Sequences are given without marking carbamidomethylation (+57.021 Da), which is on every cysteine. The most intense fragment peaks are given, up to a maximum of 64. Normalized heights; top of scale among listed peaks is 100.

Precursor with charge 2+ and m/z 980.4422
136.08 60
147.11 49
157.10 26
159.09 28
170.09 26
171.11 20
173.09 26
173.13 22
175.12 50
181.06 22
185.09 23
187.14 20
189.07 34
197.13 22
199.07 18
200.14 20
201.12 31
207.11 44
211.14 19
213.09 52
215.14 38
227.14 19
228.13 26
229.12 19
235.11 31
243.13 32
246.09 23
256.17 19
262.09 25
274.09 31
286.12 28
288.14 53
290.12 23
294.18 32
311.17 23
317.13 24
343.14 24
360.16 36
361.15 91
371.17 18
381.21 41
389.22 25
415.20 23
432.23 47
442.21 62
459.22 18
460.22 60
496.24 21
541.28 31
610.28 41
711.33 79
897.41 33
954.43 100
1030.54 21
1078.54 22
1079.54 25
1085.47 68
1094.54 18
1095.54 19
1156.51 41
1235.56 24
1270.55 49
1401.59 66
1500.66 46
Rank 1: ATMGVVMNAMGWTNDSFK
Confidence in the match: confident
Precursor error: +0.5 ppm | Intensity explained: 61% | Bonds covered: 15 of 17 | From protein: Exported protein (VSAL_I0356, B6EL36) | Precursor neutral mass: 1958.870 Da
Peak annotations: y_1 = 147.11; y_2 = 294.18; y_3 = 381.21; y_4 = 496.24; y_5 = 610.28; y_6 = 711.33; y_7 = 897.41; y_8 = 954.43; y_9 = 1085.47; y_10 = 1156.51; y_11 = 1270.55; y_12 = 1401.59; y_13 = 1500.66; b_2 = 173.09; b_4 = 361.15; b_5 = 460.22; b_3-H2O = 286.12; b_4-H2O = 343.14; b_5-H2O = 442.21; b_6-H2O = 541.28; a_5 = 432.23; int GV = 157.10; int MG = 189.07; int SF-CO = 207.11; int SF = 235.11; int MN = 246.09; int GVV = 256.17; int MGV = 288.14; int TMG = 290.12; int MNA = 317.13; imm(W) = 159.09

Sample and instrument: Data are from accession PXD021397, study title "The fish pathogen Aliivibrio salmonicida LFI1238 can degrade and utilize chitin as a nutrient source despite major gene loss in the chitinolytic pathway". Organism(s): Aliivibrio salmonicida LFI1238. Recorded for this sample: strain: LFI1238; medium: minimal medium with 1% beta-chitin as sole carbon source; time: mid-exponential phase. Proteins were subjected to digestion with trypsin. Acquired on Q Exactive with HCD.